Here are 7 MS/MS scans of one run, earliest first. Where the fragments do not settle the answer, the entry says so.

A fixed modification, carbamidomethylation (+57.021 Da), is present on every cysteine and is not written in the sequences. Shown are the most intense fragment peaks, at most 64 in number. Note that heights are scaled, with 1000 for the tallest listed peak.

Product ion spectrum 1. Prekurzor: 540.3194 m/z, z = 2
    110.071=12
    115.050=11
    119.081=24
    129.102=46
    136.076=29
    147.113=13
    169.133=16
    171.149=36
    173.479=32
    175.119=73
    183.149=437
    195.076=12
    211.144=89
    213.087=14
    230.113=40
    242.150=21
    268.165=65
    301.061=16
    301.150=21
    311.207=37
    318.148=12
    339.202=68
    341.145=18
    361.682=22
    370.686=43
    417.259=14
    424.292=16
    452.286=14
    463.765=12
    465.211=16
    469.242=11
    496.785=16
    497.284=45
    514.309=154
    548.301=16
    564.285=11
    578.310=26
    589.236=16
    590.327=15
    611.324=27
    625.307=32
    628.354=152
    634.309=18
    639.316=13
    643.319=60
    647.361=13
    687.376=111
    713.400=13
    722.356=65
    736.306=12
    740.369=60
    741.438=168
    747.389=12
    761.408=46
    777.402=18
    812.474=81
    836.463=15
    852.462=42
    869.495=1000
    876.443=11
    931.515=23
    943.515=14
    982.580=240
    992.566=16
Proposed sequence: PIGALNPK[GG]R, confident, 99%
Share of listed intensity explained: 71%
Annotation:
    110.071=12 = ?
    115.050=11 = ?
    119.081=24 = ?
    129.102=46 = ?
    136.076=29 = ?
    147.113=13 = ?
    169.133=16 = ?
    171.149=36 = ?
    173.479=32 = ?
    175.119=73 = y1
    183.149=437 = a2
    195.076=12 = ?
    211.144=89 = b2
    213.087=14 = ?
    230.113=40 = ?
    242.150=21 = internal-IGA
    268.165=65 = b3
    301.061=16 = ?
    301.150=21 = ?
    311.207=37 = a4
    318.148=12 = ?
    339.202=68 = b4
    341.145=18 = ?
    361.682=22 = ?
    370.686=43 = ?
    417.259=14 = y2
    424.292=16 = a5
    452.286=14 = b5
    463.765=12 = ?
    465.211=16 = ?
    469.242=11 = ?
    496.785=16 = ?
    497.284=45 = y3-17
    514.309=154 = y3
    548.301=16 = ?
    564.285=11 = ?
    578.310=26 = ?
    589.236=16 = ?
    590.327=15 = ?
    611.324=27 = y4-17
    625.307=32 = ?
    628.354=152 = y4
    634.309=18 = ?
    639.316=13 = ?
    643.319=60 = ?
    647.361=13 = ?
    687.376=111 = ?
    713.400=13 = ?
    722.356=65 = ?
    736.306=12 = ?
    740.369=60 = ?
    741.438=168 = y5
    747.389=12 = ?
    761.408=46 = ?
    777.402=18 = ?
    812.474=81 = y6
    836.463=15 = ?
    852.462=42 = y7-17
    869.495=1000 = y7
    876.443=11 = ?
    931.515=23 = ?
    943.515=14 = ?
    982.580=240 = y8
    992.566=16 = ?

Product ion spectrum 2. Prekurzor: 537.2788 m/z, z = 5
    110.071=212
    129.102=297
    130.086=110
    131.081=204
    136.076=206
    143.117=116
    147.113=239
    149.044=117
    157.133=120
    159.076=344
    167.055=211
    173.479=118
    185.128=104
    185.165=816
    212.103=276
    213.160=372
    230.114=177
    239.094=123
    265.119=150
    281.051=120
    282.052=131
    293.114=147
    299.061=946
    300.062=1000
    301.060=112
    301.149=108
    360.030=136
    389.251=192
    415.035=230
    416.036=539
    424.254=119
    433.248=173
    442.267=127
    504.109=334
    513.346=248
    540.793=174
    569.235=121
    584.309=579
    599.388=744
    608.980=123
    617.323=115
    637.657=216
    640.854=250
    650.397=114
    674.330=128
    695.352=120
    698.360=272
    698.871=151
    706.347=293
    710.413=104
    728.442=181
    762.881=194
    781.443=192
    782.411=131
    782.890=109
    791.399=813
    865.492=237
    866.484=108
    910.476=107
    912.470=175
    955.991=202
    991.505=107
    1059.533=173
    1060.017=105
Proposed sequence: VLASAASTASK[GG]GEDLSSQHEPLK[GG]K, probable, 90%
Share of listed intensity explained: 53%
From protein: Solute carrier organic anion transporter family member 2B1 (Slco2b1, Q8BXB6)
Annotation:
    110.071=212 = imm. H
    129.102=297 = y1-18
    130.086=110 = y1-17
    131.081=204 = internal-AS-28
    136.076=206 = ?
    143.117=116 = ?
    147.113=239 = y1
    149.044=117 = ?
    157.133=120 = internal-LA-28
    159.076=344 = internal-AS
    167.055=211 = ?
    173.479=118 = ?
    185.128=104 = internal-LA
    185.165=816 = a2
    212.103=276 = internal-ASA-18
    213.160=372 = b2
    230.114=177 = internal-ASA
    239.094=123 = ?
    265.119=150 = ?
    281.051=120 = ?
    282.052=131 = ?
    293.114=147 = ?
    299.061=946 = ?
    300.062=1000 = ?
    301.060=112 = ?
    301.149=108 = internal-ASAA
    360.030=136 = ?
    389.251=192 = y2
    415.035=230 = ?
    416.036=539 = ?
    424.254=119 = b5-18
    433.248=173 = y6^2
    442.267=127 = b5
    504.109=334 = ?
    513.346=248 = ?
    540.793=174 = y8^2
    569.235=121 = ?
    584.309=579 = y9^2
    599.388=744 = y4
    608.980=123 = ?
    617.323=115 = ?
    637.657=216 = y15^3
    640.854=250 = y10^2
    650.397=114 = ?
    674.330=128 = ?
    695.352=120 = ?
    698.360=272 = y11^2
    698.871=151 = ?
    706.347=293 = ?
    710.413=104 = y5-18
    728.442=181 = ?
    762.881=194 = y12^2
    781.443=192 = ?
    782.411=131 = ?
    782.890=109 = y13-17^2
    791.399=813 = y13^2
    865.492=237 = y6
    866.484=108 = ?
    910.476=107 = ?
    912.470=175 = y14^2
    955.991=202 = y15^2
    991.505=107 = y16^2
    1059.533=173 = ?
    1060.017=105 = ?

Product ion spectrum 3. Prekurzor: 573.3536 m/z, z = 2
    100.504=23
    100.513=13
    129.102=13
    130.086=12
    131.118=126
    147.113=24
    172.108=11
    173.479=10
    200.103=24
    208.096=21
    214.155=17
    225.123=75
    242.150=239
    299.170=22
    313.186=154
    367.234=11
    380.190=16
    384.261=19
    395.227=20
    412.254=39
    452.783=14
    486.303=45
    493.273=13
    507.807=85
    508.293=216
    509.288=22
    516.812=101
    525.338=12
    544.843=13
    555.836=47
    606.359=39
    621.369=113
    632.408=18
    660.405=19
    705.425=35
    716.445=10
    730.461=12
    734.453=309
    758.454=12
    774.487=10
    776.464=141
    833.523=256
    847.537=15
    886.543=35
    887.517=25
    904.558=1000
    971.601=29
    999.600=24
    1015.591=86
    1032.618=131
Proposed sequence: not identified

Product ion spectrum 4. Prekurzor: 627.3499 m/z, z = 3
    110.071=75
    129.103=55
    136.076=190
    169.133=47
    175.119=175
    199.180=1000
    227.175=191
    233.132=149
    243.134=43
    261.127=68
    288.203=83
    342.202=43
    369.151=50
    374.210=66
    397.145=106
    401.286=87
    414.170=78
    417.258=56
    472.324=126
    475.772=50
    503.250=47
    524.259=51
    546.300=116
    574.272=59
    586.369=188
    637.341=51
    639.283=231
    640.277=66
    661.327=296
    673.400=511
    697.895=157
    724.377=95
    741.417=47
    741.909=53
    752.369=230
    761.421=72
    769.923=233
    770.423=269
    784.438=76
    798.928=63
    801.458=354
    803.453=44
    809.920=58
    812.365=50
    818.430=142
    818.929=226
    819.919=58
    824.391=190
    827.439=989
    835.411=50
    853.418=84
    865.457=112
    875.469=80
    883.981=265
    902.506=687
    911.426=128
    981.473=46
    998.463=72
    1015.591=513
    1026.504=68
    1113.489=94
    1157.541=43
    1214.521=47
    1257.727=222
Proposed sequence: LIDGSHK[GG]ITQSNAILR, confident, 99%
Share of listed intensity explained: 68%
Annotation:
    110.071=75 = imm. H
    129.103=55 = ?
    136.076=190 = ?
    169.133=47 = ?
    175.119=175 = y1
    199.180=1000 = a2
    227.175=191 = b2
    233.132=149 = ?
    243.134=43 = ?
    261.127=68 = ?
    288.203=83 = y2
    342.202=43 = b3
    369.151=50 = ?
    374.210=66 = ?
    397.145=106 = internal-DGSH
    401.286=87 = y3
    414.170=78 = ?
    417.258=56 = ?
    472.324=126 = y4
    475.772=50 = ?
    503.250=47 = ?
    524.259=51 = internal-GSHK[GG]
    546.300=116 = ?
    574.272=59 = ?
    586.369=188 = y5
    637.341=51 = ?
    639.283=231 = ?
    640.277=66 = ?
    661.327=296 = ?
    673.400=511 = y6
    697.895=157 = y11^2
    724.377=95 = ?
    741.417=47 = y12^2
    741.909=53 = ?
    752.369=230 = ?
    761.421=72 = ?
    769.923=233 = y13^2
    770.423=269 = y13^2 13C
    784.438=76 = y7-17
    798.928=63 = ?
    801.458=354 = y7
    803.453=44 = ?
    809.920=58 = ?
    812.365=50 = ?
    818.430=142 = y14-18^2
    818.929=226 = y14-17^2
    819.919=58 = ?
    824.391=190 = ?
    827.439=989 = y14^2
    835.411=50 = ?
    853.418=84 = ?
    865.457=112 = b7
    875.469=80 = y15-17^2
    883.981=265 = y15^2
    902.506=687 = y8
    911.426=128 = ?
    981.473=46 = ?
    998.463=72 = ?
    1015.591=513 = y9
    1026.504=68 = ?
    1113.489=94 = ?
    1157.541=43 = ?
    1214.521=47 = ?
    1257.727=222 = y10

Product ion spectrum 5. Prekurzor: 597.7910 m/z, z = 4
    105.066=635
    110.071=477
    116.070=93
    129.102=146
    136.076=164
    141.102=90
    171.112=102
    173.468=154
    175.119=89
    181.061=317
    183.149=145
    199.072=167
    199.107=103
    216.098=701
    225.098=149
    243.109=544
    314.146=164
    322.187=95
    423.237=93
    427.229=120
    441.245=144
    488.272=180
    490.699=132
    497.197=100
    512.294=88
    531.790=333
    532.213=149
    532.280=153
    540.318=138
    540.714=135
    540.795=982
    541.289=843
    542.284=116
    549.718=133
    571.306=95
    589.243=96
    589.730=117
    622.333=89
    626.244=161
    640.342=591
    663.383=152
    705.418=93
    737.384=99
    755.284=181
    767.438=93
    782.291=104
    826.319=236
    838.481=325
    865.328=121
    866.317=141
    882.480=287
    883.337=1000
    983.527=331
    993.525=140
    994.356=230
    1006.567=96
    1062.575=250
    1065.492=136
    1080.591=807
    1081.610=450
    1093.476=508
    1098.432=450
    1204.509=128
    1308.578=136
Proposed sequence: SQTEEHEEAGPLPTK[GG]VNLAHS, probable, 90%
Share of listed intensity explained: 51%
From protein: Transmembrane protein 59 (Tmem59, Q9QY73)
Annotation:
    105.066=635 = ?
    110.071=477 = imm. H
    116.070=93 = ?
    129.102=146 = ?
    136.076=164 = ?
    141.102=90 = ?
    171.112=102 = internal-PT-28
    173.468=154 = ?
    175.119=89 = ?
    181.061=317 = ?
    183.149=145 = ?
    199.072=167 = b2-17
    199.107=103 = internal-PT
    216.098=701 = b2
    225.098=149 = y2-18
    243.109=544 = y2
    314.146=164 = y3
    322.187=95 = internal-LAH
    423.237=93 = internal-PTK[GG]-18
    427.229=120 = y4
    441.245=144 = internal-PTK[GG]
    488.272=180 = ?
    490.699=132 = ?
    497.197=100 = internal-TEEH
    512.294=88 = ?
    531.790=333 = y9-18^2
    532.213=149 = ?
    532.280=153 = y9-17^2
    540.318=138 = internal-PTK[GG]V
    540.714=135 = b10-18^2
    540.795=982 = y9^2
    541.289=843 = ?
    542.284=116 = ?
    549.718=133 = b10^2
    571.306=95 = ?
    589.243=96 = b11-18^2
    589.730=117 = b11-17^2
    622.333=89 = y6-18
    626.244=161 = ?
    640.342=591 = y6
    663.383=152 = ?
    705.418=93 = ?
    737.384=99 = ?
    755.284=181 = ?
    767.438=93 = internal-PTK[GG]VNL
    782.291=104 = ?
    826.319=236 = ?
    838.481=325 = ?
    865.328=121 = ?
    866.317=141 = ?
    882.480=287 = y7
    883.337=1000 = ?
    983.527=331 = y8
    993.525=140 = ?
    994.356=230 = ?
    1006.567=96 = ?
    1062.575=250 = y9-18
    1065.492=136 = ?
    1080.591=807 = y9
    1081.610=450 = ?
    1093.476=508 = ?
    1098.432=450 = b10
    1204.509=128 = ?
    1308.578=136 = b12

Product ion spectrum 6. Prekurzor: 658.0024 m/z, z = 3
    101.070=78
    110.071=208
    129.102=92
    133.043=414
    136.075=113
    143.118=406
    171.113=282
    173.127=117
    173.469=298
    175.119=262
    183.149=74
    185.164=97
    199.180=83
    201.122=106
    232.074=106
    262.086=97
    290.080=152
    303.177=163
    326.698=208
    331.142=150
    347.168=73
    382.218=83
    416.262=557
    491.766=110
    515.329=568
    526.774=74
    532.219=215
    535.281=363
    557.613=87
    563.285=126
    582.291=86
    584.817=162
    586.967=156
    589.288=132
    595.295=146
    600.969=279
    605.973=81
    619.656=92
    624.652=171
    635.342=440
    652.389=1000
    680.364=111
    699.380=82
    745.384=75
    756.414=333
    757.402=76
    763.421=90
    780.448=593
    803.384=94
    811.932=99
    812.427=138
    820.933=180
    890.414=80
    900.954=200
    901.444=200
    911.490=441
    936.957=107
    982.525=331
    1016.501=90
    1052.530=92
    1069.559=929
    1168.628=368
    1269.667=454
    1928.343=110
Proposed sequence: VACEK[GG]TVSAMQHVLQR with an M+1 precursor, confident, 99%
Share of listed intensity explained: 79%
From protein: Pyridoxal kinase (Pdxk, Q8K183)
Annotation:
    101.070=78 = imm. Q
    110.071=208 = imm. H
    129.102=92 = ?
    133.043=414 = imm. C(cam)
    136.075=113 = ?
    143.118=406 = a2
    171.113=282 = b2
    173.127=117 = internal-TV-28
    173.469=298 = ?
    175.119=262 = y1
    183.149=74 = ?
    185.164=97 = ?
    199.180=83 = ?
    201.122=106 = internal-TV
    232.074=106 = internal-AC
    262.086=97 = internal-CE-28
    290.080=152 = internal-CE
    303.177=163 = y2
    326.698=208 = y5^2
    331.142=150 = b3
    347.168=73 = ?
    382.218=83 = y6-17^2
    416.262=557 = y3
    491.766=110 = y8^2
    515.329=568 = y4
    526.774=74 = y9-17^2
    532.219=215 = internal-CEK[GG]
    535.281=363 = y9^2
    557.613=87 = ?
    563.285=126 = ?
    582.291=86 = ?
    584.817=162 = y10^2
    586.967=156 = ?
    589.288=132 = ?
    595.295=146 = ?
    600.969=279 = y14^3
    605.973=81 = ?
    619.656=92 = ?
    624.652=171 = ?
    635.342=440 = y11^2
    652.389=1000 = y5
    680.364=111 = ?
    699.380=82 = ?
    745.384=75 = ?
    756.414=333 = y12^2
    757.402=76 = ?
    763.421=90 = y6-17
    780.448=593 = y6
    803.384=94 = ?
    811.932=99 = y13-18^2
    812.427=138 = y13-18^2 13C
    820.933=180 = y13^2
    890.414=80 = ?
    900.954=200 = y14^2
    901.444=200 = ?
    911.490=441 = y7
    936.957=107 = ?
    982.525=331 = y8
    1016.501=90 = ?
    1052.530=92 = y9-17
    1069.559=929 = y9
    1168.628=368 = y10
    1269.667=454 = y11
    1928.343=110 = ?

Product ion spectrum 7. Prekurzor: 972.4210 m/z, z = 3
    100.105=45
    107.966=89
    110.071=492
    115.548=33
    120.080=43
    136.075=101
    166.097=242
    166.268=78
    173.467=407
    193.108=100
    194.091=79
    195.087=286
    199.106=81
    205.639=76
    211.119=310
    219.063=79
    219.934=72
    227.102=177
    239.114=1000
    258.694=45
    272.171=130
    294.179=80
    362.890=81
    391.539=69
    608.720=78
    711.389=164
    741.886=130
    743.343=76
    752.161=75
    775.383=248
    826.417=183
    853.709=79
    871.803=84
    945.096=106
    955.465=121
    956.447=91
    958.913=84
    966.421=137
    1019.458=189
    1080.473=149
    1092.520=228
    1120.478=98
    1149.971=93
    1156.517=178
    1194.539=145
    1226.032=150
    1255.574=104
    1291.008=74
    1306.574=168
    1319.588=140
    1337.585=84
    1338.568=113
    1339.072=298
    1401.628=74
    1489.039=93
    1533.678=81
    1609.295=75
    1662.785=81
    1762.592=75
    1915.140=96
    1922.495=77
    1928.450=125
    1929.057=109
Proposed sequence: HTPEFSGGSVFGDNYYHEDGGM[Oxidation]K[GG]PR with an M+1 precursor, likely, 80%; else HTPEFSGGSVFGDN[Deamidated]YYHEDGGM[Oxidation]K[GG]PR, unlikely, 5%
From protein: Coiled-coil domain-containing protein 50 (Ccdc50, Q810U5)
Annotation under the best match:
    100.105=45 = ?
    107.966=89 = ?
    110.071=492 = imm. H
    115.548=33 = ?
    120.080=43 = imm. F
    136.075=101 = imm. Y
    166.097=242 = ?
    166.268=78 = ?
    173.467=407 = ?
    193.108=100 = ?
    194.091=79 = ?
    195.087=286 = ?
    199.106=81 = ?
    205.639=76 = ?
    211.119=310 = a2
    219.063=79 = ?
    219.934=72 = ?
    227.102=177 = ?
    239.114=1000 = b2
    258.694=45 = ?
    272.171=130 = y2
    294.179=80 = ?
    362.890=81 = ?
    391.539=69 = ?
    608.720=78 = ?
    711.389=164 = y6-64
    741.886=130 = ?
    743.343=76 = ?
    752.161=75 = ?
    775.383=248 = y6
    826.417=183 = y7-64
    853.709=79 = ?
    871.803=84 = ?
    945.096=106 = ?
    955.465=121 = ?
    956.447=91 = ?
    958.913=84 = ?
    966.421=137 = precursor-17^3
    1019.458=189 = y8
    1080.473=149 = ?
    1092.520=228 = y9-64
    1120.478=98 = ?
    1149.971=93 = ?
    1156.517=178 = y9
    1194.539=145 = ?
    1226.032=150 = ?
    1255.574=104 = y10-64
    1291.008=74 = ?
    1306.574=168 = y23-64^2
    1319.588=140 = y10
    1337.585=84 = ?
    1338.568=113 = y23^2
    1339.072=298 = y23^2 13C
    1401.628=74 = ?
    1489.039=93 = ?
    1533.678=81 = ?
    1609.295=75 = ?
    1662.785=81 = ?
    1762.592=75 = ?
    1915.140=96 = ?
    1922.495=77 = ?
    1928.450=125 = ?
    1929.057=109 = ?

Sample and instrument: Material from Mus musculus was analysed. The sample: material: liver tissue; health: hepatocellular carcinoma. The proteins were cleaved with trypsin. Setup: Orbitrap Fusion, HCD.